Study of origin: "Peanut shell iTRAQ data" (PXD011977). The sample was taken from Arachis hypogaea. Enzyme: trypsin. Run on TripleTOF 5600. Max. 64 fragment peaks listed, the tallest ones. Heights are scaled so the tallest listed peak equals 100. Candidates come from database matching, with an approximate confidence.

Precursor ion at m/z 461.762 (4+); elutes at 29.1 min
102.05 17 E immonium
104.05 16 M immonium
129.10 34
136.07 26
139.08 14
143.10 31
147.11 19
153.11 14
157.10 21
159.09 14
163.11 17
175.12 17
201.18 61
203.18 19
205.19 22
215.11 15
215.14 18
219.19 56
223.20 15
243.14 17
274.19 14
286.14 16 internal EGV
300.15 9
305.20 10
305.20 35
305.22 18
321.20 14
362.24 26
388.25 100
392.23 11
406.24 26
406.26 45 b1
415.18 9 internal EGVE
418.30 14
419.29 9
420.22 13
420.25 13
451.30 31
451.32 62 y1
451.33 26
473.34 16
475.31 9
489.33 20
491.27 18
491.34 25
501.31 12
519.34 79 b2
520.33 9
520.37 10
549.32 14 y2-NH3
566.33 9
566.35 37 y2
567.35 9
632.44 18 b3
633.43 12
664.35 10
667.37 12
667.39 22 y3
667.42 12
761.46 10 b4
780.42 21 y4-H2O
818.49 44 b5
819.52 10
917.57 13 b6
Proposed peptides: {"(+304.21)-TLLEGVEMTDK(+304.21)": "firm"}
Calculated mass: 1843.0222 Da | Matched intensity: 30% | Order not fixed by the main ion series: E7-M8